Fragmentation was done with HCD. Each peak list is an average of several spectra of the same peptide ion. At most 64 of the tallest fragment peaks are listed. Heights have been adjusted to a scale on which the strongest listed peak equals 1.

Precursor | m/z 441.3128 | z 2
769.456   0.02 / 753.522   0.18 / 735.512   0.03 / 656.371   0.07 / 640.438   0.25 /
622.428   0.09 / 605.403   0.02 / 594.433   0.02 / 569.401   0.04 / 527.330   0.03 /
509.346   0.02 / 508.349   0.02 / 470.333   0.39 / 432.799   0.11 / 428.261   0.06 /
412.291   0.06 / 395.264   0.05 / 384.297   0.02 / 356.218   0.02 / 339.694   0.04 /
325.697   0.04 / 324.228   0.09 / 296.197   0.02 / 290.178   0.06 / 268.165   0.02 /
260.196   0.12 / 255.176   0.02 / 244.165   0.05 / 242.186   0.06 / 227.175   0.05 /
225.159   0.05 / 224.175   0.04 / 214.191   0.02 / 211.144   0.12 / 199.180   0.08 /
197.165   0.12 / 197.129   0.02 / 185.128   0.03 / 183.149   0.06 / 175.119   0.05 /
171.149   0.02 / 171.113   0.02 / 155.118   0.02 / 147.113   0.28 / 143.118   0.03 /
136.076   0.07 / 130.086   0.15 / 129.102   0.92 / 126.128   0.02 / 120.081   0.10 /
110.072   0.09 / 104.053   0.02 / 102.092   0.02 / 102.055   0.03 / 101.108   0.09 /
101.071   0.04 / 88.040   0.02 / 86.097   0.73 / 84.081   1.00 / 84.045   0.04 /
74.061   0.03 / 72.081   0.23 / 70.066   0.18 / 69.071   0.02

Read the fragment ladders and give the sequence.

Precursor m/z 441.3128 at 2+ works out to 880.611 Da neutral mass.

y ladder, read from the C-terminal end, beginning with water plus a proton (19.018):
y1 147.113: +128.095 = K
y2 260.196: +113.083 = L/I
y4 470.333: +210.137 = maybe L/I + P; order not shown
y5 569.401: +99.068 = V
y6 640.438: +71.037 = A
y7 753.522: +113.084 = L/I
Remaining mass between the last y ion and MH+: 128.10 = K

b series, reading in from the N-terminus, initial value a proton (1.007):
b2 242.186: +241.179 = maybe K + L/I; order not shown
b4 412.291: +170.105 = maybe A + V, or G + L/I; order not shown
b5 509.346: +97.055 = P
b6 622.428: +113.082 = L/I
b7 735.512: +113.084 = L/I
Delta mass, final b ion to full peptide (MH+ minus water): 128.10 = K

Matched to KLAVPLIK, 880.611 Da calc. Caveat: nothing in these steps tells L from I.

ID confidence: confident
Ions assigned:
  147.113 y1+ +K
  260.196 y2+ +I
  470.333 y4+ +PL
  569.401 y5+ +V
  640.438 y6+ +A
  753.522 y7+ +L
  242.186 b2+ +KL
  412.291 b4+ +AV
  509.346 b5+ +P
  255.176 b5++
  622.428 b6+ +L
  735.512 b7+ +I
  129.102 y1-H2O+
  130.086 y1-NH3+
  224.175 b2-H2O+
  225.159 b2-NH3+
  296.197 b3-NH3+
  395.264 b4-NH3+
  605.403 b6-NH3+
  101.108 a1+
  214.191 a2+
  384.297 a4+
  594.433 a6+
  432.799 parent-NH3++
  143.118 int. AV-CO
  171.113 int. AV
  183.149 int. PL-CO
  185.128 int. LA
  197.129 int. VP
  199.180 int. LI-CO
  211.144 int. PL
  227.175 int. LI
  268.165 int. AVP
  324.228 int. PLI
  70.066 P immonium
  72.081 V immonium
  84.081 K-NH3 immonium
  86.097 L/I immonium